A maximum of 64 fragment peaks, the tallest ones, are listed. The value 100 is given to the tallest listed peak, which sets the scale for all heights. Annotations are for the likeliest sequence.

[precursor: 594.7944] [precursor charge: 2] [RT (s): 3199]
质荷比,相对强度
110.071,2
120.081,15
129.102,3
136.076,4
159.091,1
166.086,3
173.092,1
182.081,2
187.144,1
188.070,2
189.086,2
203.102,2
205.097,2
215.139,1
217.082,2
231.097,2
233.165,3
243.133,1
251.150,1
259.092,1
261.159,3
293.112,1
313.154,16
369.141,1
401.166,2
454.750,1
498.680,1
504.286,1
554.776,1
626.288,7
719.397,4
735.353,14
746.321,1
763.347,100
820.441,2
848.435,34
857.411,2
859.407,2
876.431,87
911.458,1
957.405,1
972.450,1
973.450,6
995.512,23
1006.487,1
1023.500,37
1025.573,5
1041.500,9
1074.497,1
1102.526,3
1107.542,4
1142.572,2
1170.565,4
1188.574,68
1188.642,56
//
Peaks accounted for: 166.086 = y(1) +F | 313.154 = y(2) +F | 719.397 = y(5) +RHI | 820.441 = y(6) +T | 369.141 = b(3) +(-17.03)-QEQ | 626.288 = b(5) +TR | 763.347 = b(6) +H | 876.431 = b(7) +I | 1023.500 = b(8) +F | 746.321 = b(6)-NH3 | 859.407 = b(7)-NH3 | 735.353 = a(6) | 848.435 = a(7) | 1188.574 = prec | 233.165 = internal IF-CO | 251.150 = internal HI | 261.159 = internal IF | 110.071 = imm. H | 120.081 = imm. F
Top hit: (-17.03)-QEQTRHIFF (very strong, 99%)
Modified residues: cyclisation to pyroglutamate on the N-terminus | Chemical formula: C55H77N15O15 | Calculated mass: 1187.5724 Da | Mass error: +1.6 ppm | Explained intensity: 72% | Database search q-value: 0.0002 | From protein: E3 ubiquitin-protein ligase MYLIP (MYLIP, Q8WY64) | Protein positions: 89-97 | Protein's organism: Homo sapiens | Stretches of unproven order: Q1-Q3

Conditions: Taxon: Homo sapiens. The study asks whether proteasome-catalyzed peptide cis-splicing generates HLA class I-bound HIV-1 epitopes on infected cells. HLA-I peptides were immunoprecipitated from HIV-1-infected and uninfected human cell lines (C8166 T cells and CD4.221 single HLA allele transfectants) and sequenced de novo by LC-MS/MS to find spliced viral peptides. No digest: the peptides were measured without adding a protease. Measurements were performed with Orbitrap Fusion Lumos as the instrument.